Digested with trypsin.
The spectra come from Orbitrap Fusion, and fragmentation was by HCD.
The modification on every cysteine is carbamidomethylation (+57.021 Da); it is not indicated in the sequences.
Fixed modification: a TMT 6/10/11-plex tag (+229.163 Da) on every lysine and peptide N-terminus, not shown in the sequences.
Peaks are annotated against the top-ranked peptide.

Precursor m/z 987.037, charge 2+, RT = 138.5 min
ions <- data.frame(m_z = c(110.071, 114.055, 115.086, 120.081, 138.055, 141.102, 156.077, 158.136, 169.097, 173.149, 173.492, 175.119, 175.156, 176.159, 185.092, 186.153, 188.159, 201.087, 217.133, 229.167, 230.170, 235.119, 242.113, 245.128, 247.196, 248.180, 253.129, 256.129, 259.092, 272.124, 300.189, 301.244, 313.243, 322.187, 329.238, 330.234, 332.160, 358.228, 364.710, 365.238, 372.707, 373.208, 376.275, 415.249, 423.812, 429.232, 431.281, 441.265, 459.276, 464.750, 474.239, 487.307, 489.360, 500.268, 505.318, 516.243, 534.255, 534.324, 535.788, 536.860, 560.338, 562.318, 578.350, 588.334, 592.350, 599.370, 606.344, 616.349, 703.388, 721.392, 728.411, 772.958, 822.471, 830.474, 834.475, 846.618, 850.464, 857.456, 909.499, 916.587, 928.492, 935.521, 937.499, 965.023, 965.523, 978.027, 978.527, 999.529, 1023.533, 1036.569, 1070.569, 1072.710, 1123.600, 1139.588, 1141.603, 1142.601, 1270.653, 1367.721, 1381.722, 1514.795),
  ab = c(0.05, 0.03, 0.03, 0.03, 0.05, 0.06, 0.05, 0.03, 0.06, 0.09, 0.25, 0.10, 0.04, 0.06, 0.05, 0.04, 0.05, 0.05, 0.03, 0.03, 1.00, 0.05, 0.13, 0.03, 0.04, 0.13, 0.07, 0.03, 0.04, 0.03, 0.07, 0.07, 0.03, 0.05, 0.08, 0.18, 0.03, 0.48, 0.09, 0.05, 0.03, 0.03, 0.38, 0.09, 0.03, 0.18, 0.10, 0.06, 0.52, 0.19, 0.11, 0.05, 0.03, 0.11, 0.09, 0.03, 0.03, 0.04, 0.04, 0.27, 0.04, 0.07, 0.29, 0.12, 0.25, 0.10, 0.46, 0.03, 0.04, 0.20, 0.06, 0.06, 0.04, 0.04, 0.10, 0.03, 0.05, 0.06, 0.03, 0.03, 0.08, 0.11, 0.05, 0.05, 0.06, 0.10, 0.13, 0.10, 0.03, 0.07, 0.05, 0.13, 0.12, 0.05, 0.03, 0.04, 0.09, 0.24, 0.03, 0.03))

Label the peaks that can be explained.
376.275 -> y1; 505.318 -> y2; 592.350 -> y3; 721.392 -> y4; 834.475 -> y5; 935.521 -> y6; 1036.569 -> y7; 1123.600 -> y8; 1367.721 -> y10; 1514.795 -> y11; 358.228 -> b1; 459.276 -> b2; 606.344 -> b3; 850.464 -> b5; 937.499 -> b6; 1139.588 -> b8; 1381.722 -> b10; 487.307 -> y2-H2O; 441.265 -> b2-H2O; 588.334 -> b3-H2O; 330.234 -> a1; 431.281 -> a2; 578.350 -> a3; 822.471 -> a5; 909.499 -> a6; 978.027 -> prec-H2O²⁺; 978.527 -> prec-NH3²⁺; 217.133 -> internal-FP-CO; 245.128 -> internal-FP; 332.160 -> internal-PFS; 534.255 -> internal-PFSTT; 120.081 -> immonium F; 230.170 -> tag ion

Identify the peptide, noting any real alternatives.
QTFPFSTTIESEK - 0.99

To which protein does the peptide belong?
Small membrane A-kinase anchor protein (C15H2orf88, A0A8D0SAJ7), residues 8 to 20.

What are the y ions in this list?
y1, y2, y3, y4, y5, y6, y7, y8, y10 and y11.

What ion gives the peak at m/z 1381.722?
m/z 1381.722 is b10: the first 10 residues (QTFPFSTTIE), charge 1+.

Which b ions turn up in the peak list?
b1, b2, b3, b5, b6, b8 and b10.